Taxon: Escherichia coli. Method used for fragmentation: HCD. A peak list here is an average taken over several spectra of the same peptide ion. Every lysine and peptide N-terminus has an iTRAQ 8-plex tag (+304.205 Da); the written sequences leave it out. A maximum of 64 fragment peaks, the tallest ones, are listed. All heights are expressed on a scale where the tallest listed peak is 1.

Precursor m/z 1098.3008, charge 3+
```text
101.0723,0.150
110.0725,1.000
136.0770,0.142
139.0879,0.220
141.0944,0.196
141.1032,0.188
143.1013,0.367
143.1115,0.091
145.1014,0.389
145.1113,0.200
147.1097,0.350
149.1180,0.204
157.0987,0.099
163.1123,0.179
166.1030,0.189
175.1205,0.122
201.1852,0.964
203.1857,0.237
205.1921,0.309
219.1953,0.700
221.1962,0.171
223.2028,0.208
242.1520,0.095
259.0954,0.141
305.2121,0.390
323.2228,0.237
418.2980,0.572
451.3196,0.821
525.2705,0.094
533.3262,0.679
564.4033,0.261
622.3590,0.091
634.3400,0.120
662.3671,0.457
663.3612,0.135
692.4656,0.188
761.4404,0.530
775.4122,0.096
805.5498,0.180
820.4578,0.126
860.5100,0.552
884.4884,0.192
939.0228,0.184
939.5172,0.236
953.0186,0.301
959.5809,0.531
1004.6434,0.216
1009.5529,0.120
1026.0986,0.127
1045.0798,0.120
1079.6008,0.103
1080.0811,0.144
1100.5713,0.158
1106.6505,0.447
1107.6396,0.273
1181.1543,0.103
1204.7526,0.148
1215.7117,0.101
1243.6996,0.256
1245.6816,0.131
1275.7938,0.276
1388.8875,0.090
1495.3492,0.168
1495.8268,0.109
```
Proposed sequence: IDEVVVFHPLGEQHIASIAQIQLK
Match probability: 99%
Modified residues: only the fixed ones; Formula: C137[13C]14H246N38[15N]2O41; Intensity explained: 57%; Bond coverage: 18 of 23; Order taken from the database: P9-E12, S17-I18, A19-Q20
Annotated peaks: imm. H 110.0725 | y1 451.3196 | b2 533.3262 | b1 418.2980 | b5 860.5100 | b6 959.5809 | b4 761.4404 | b3 662.3671 | b7 1106.6505 | tag ion 305.2121 | b14++ 953.0186 | y9 1275.7938 | b7 isotope 1107.6396 | y2 564.4033 | b8 1243.6996 | y6 1004.6434 | b13++ 884.4884 | y3 692.4656 | y4 805.5498 | imm. Q 101.0723 | y8 1204.7526 | b17-NH3++ 1080.0811 | b3 isotope 663.3612 | b12++ 820.4578 | b15++ 1009.5529 | b16++ 1045.0798 | b17-H2O++ 1079.6008 | a8 1215.7117 | int(QI) 242.1520 | int(PLGEQ) 525.2705 | b8++ 622.3590 | y10 1388.8875